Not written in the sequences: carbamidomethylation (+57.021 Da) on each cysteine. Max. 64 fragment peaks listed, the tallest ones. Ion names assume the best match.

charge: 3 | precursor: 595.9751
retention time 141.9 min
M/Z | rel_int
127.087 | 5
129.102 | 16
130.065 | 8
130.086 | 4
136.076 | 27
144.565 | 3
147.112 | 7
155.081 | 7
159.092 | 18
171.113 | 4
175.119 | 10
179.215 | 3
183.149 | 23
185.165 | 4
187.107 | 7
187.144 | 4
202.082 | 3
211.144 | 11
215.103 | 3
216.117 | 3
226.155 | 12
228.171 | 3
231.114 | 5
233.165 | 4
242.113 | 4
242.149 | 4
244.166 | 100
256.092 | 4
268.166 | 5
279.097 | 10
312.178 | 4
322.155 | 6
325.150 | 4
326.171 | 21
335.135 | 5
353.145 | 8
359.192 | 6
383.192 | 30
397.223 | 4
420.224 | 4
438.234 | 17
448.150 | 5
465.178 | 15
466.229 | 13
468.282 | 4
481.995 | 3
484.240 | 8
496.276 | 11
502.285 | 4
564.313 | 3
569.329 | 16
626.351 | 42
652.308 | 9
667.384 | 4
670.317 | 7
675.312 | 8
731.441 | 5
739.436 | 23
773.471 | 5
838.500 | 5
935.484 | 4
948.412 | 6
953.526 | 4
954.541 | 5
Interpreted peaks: 147.11 (y1) | 244.17 (y2) | 359.19 (y3) | 569.33 (y5) | 626.35 (y6) | 739.44 (y7) | 838.50 (y8) | 953.53 (y9) | 484.24 (b5) | 670.32 (b6) | 948.41 (b8) | 129.10 (y1-H2O) | 130.09 (y1-NH3) | 226.16 (y2-H2O) | 256.09 (b3-H2O) | 353.15 (b4-H2O) | 466.23 (b5-H2O) | 652.31 (b6-H2O) | 127.09 (int. GP-CO) | 155.08 (int. GP) | 171.11 (int. IG) | 183.15 (int. PI-CO) | 187.11 (int. DV-CO) | 211.14 (int. PI) | 215.10 (int. DV) | 242.11 (int. GSP) | 268.17 (int. IGP) | 279.10 (int. YD) | 326.17 (int. PLD) | 383.19 (int. GPLD) | 397.22 (int. PIW) | 465.18 (int. WYD) | 675.31 (int. PIWYD) | 136.08 (Y immonium) | 159.09 (W immonium)
Possible identities:
* EGSPIWYDVIGPLDPK | almost certain, 99%
Modified residues: none; Molecular formula: C84H124N18O25; Explained intensity: 77%; Backbone bonds with an ion: 10 of 15; Taxon: Dicentrarchus labrax; Precursor neutral mass: 1784.903 Da

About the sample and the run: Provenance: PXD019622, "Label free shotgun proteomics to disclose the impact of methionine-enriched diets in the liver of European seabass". The sample under study is from Dicentrarchus labrax. Sample details: material: liver; time: 85 days of feeding. The digesting enzyme was trypsin. Instrument = Q Exactive.